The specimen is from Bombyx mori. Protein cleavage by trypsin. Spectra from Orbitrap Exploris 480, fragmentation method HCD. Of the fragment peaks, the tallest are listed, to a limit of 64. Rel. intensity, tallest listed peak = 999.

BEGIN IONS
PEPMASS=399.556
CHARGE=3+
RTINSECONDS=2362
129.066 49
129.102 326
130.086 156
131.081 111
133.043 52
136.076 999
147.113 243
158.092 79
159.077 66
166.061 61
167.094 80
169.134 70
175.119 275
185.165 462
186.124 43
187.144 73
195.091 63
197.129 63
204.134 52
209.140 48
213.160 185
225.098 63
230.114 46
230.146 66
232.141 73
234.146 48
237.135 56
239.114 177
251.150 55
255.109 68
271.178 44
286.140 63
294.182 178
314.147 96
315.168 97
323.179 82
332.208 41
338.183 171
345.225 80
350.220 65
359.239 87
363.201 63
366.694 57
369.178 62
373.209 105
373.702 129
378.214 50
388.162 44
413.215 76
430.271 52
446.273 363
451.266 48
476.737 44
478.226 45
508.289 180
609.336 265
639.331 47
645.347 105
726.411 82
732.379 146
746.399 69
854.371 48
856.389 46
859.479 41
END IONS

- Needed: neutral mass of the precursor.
  From (m/z − 1.00728) × 3 we get 1195.646 Da.

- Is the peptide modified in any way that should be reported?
  Modifications to report: none.

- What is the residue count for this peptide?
  10 residues.

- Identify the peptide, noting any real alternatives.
  THVLHYSALR
Estimated confidence: 99%

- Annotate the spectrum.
  136.076: imm Y, 158.092: y1-NH3, 175.119: y1, 239.114: b2, 271.178: y2-NH3, 338.183: b3, 350.220: internal HVL, 359.239: y3, 373.702: y6²⁺, 388.162: internal HYS, 446.273: y4, 451.266: b4, 609.336: y5, 746.399: y6, 859.479: y7
Another precursor seems to contribute: ASSGYSHYIGR [z=3] - 159.077: b2, 232.141: y2, 345.225: y3, 508.289: y4, 645.347: y5, 732.379: y6